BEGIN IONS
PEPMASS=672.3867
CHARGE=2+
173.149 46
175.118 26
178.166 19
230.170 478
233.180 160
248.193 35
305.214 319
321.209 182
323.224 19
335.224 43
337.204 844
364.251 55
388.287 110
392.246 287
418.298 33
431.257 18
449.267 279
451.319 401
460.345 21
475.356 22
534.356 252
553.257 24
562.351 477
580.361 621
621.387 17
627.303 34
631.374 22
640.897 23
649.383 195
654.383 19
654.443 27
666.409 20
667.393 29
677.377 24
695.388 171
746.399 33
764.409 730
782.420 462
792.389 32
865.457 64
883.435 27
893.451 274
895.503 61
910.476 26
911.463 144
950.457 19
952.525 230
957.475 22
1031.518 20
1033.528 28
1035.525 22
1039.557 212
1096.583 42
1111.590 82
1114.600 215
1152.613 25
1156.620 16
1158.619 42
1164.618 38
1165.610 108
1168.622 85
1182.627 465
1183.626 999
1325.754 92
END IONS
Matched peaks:
  305.21 tag ion
  364.25 a1
  392.25 b1
  431.26 b2-H2O
  449.27 b2
  451.32 y1
  534.36 a3
  562.35 b3
  580.36 y2
  621.39 a4
  631.37 b4-H2O
  649.38 b4
  677.38 y3-H2O
  695.39 y3
  746.40 b5-H2O
  764.41 b5
  782.42 y4
  865.46 a6
  893.45 b6
  895.50 y5
  952.53 y6
Putative peptide: [TMTpro]-SGISDEK[TMTpro] (confidence 99%)
Calculated monoisotopic mass: 1342.7589 Da
Precursor error: -0.1 ppm
Matched intensity: 50%
Cleavages seen: 6 of 6
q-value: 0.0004
From protein: Protein diaphanous homolog 2 (Diaph2, O70566)
Location: 171-177
Organism: Mus musculus
Observed mass: 1342.759 Da
Residues the ladder does not order: none

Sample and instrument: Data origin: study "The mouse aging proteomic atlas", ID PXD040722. The specimen is from Mus musculus. Recorded for this sample: strain: C57BL/6J; genotype: wild type; mixed in run: ages 6, 15, 24 and 30 months. The proteins were cleaved with trypsin. The instrument used was Orbitrap Fusion Lumos.